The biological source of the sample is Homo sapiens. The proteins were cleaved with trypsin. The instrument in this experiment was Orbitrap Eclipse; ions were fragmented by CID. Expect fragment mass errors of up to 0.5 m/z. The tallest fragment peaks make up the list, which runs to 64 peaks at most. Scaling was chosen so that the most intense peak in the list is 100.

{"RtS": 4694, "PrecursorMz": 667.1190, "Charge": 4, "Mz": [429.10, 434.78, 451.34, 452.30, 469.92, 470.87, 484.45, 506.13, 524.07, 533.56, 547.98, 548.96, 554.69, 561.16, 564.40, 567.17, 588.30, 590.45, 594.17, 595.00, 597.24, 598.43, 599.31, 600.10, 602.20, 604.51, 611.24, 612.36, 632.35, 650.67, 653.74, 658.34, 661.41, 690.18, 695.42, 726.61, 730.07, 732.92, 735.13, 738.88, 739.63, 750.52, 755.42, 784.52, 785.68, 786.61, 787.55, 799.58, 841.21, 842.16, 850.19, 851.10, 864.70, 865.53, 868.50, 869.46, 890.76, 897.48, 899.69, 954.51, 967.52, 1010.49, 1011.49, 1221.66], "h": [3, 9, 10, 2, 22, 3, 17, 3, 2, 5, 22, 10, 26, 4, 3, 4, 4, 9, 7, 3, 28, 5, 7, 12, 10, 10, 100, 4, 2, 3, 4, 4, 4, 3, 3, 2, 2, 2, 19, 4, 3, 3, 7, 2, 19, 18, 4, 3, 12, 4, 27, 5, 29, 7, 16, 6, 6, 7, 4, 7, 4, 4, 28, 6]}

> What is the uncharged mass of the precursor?
(m/z − 1.00728) × 4 = 2664.447 Da.

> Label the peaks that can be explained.
434.78,b5++
451.34,y1
452.30,y1 13C
469.92,y5++
484.45,b6++ or y9-H2O+++
547.98,y6++
590.45,b8-H2O++
604.51,y7++
661.41,y8++
735.13,y9++
755.42,b4
785.68,y10++
841.21,y11-H2O++ or y4
850.19,y11++
864.70,b12++
868.50,b5
869.46,b5 13C
899.69,y12++
967.52,b6

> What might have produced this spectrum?
1. [TMTpro]-ETYGLVETFNLRPNEFK[TMTpro]	very high, 99%

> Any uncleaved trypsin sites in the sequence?
No site was missed.

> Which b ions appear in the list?
b4, b5, b6 and b12.

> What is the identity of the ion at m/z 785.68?
m/z 785.68 represents y10++, namely the last 10 residues (TFNLRPNEFK), charge 2+.